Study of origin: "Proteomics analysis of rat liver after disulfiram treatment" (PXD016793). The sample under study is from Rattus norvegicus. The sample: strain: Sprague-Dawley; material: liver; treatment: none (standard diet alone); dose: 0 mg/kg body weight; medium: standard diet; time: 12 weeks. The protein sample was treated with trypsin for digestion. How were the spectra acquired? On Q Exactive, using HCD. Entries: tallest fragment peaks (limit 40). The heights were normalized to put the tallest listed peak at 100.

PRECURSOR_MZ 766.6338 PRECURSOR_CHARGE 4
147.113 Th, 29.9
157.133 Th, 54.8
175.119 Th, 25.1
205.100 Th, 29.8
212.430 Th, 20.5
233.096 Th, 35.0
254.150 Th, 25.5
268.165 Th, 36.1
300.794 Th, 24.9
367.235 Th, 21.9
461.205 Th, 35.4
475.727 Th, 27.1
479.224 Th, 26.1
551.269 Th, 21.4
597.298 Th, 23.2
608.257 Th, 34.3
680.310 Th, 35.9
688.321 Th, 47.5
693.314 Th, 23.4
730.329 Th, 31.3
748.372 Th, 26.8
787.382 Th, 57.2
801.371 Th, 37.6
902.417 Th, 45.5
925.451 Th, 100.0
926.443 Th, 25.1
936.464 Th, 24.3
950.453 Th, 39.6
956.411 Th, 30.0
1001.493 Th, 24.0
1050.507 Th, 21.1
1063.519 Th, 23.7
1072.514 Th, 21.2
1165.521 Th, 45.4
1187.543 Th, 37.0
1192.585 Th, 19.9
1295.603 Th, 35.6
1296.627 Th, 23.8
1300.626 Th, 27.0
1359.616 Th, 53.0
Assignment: ALNDHHVYLEGTLLKPNM(ox)VTAGH(cam)AC(cam)TK (very low)
Observed mass: 3062.506 Da
Peaks accounted for: 147.113 y1, 157.133 a2, 475.727 b8 2+, 479.224 y4, 680.310 y12 2+, 688.321 b6, 730.329 y6, 787.382 b7, 801.371 y7, 902.417 y8, 936.464 y17 2+, 950.453 b8, 1001.493 y9, 1063.519 b9, 1192.585 b10, 1359.616 y12